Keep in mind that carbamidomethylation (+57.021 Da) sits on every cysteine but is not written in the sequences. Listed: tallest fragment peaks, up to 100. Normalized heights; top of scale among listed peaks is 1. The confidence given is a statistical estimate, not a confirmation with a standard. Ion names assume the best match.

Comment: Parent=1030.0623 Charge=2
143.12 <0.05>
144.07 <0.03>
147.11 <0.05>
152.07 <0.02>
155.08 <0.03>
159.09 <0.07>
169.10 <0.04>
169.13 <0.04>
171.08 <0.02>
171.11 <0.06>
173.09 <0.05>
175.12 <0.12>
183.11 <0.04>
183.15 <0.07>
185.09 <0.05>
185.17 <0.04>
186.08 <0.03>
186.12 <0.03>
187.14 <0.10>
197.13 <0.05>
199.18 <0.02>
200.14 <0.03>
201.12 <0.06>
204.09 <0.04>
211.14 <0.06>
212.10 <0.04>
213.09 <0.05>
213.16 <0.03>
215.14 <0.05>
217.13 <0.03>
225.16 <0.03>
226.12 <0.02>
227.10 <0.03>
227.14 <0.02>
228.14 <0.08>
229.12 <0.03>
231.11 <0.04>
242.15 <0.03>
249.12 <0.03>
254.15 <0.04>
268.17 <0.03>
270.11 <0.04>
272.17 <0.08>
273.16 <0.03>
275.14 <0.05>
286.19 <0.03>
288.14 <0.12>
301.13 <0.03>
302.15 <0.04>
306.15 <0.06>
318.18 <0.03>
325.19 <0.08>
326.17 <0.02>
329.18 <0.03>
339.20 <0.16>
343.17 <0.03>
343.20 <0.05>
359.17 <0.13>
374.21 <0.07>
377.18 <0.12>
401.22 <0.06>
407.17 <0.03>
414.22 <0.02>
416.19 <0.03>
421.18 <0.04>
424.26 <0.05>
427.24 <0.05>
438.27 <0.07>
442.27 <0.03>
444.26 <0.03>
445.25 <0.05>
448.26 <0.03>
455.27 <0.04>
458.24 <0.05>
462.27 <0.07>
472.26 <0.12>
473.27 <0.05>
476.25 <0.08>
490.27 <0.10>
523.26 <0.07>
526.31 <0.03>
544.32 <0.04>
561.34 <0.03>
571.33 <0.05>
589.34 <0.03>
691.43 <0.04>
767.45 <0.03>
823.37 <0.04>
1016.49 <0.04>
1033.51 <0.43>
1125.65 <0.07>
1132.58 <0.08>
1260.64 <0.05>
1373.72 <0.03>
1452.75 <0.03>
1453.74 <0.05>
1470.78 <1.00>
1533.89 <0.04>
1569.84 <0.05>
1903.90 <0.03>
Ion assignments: y1 175.12, y4 523.26, y7 823.37, y9 1033.51, y10 1132.58, y11 1260.64, y12 1373.72, y13 1470.78, y14 1569.84, b2 171.11, b3 318.18, b5 490.27, b6 589.34, y9-NH3 1016.49, y13-NH3 1453.74, b4-H2O 401.22, b5-H2O 472.26, b6-H2O 571.33, a2 143.12, a5 462.27, a6 561.34, internal AVP 268.17, internal GFT-H2O 288.14, internal GFT 306.15, internal QVP 325.19, internal PIQ 339.20, internal GFTA 377.18, internal VPIQ 438.27
ID: LGFTAVPIQVPIGNESNFR (near certain)
Modifications: none
Elemental formula: C94H147N25O27
Calculated mass: 2058.0898 Da
Error: +9.8 ppm
Share of listed intensity explained: 51%
Bonds covered: 11 of 18
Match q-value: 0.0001
Protein: Elongation factor G (fusA, Q1Q141)
Taxon: Kuenenia stuttgartiensis
Measured neutral mass: 2058.110 Da
Order not fixed by the main ion series: L1-G2, T4-A5, P11-I12, G13-E15, S16-F18

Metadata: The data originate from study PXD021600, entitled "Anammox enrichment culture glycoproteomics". Species in the dataset: Candidatus Kuenenia stuttgartensis and Candidatus Brocadia sapporoensis. Sample conditions: material: enrichment culture biomass. Peptides were produced with trypsin as the protease. Data were collected with HCD fragmentation on Q Exactive.